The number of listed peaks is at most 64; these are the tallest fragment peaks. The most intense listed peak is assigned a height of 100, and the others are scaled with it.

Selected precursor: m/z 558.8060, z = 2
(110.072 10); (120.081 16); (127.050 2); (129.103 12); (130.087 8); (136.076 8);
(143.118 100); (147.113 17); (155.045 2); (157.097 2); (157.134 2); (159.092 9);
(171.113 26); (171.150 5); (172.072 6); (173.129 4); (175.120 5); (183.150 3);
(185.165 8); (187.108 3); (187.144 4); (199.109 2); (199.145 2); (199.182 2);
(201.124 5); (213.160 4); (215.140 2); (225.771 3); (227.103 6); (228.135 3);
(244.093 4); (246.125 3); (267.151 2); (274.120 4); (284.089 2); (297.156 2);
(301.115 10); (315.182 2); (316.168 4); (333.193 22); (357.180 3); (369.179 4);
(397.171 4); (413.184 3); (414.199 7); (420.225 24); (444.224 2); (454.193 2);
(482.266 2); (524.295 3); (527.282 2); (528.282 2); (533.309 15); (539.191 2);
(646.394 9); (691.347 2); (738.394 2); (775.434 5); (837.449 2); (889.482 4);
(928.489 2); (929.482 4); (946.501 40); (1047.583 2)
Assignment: AVGNELLSWK 99%
Modified residues: none; Molecular formula: C51H81N13O15; Error: -0.1 ppm; Bond coverage: 8 of 9; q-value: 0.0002; Stretches of unproven order: A1-V2
Assignments:
147.113	y1
333.193	y2
420.225	y3
533.309	y4
646.394	y5
775.434	y6
889.482	y7
946.501	y8
171.113	b2
228.135	b3
129.103	y1-H2O
130.087	y1-NH3
315.182	y2-H2O
316.168	y2-NH3
928.489	y8-H2O
929.482	y8-NH3
454.193	b5-NH3
143.118	a2
157.097	int VG
172.072	int GN
173.129	int LS-CO
201.124	int LS
244.093	int NE
246.125	int SW-CO
274.120	int SW
301.115	int GNE
357.180	int NEL
414.199	int GNEL
159.092	immonium W

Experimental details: The peptides result from digestion with trypsin. For these spectra the fragmentation method was HCD.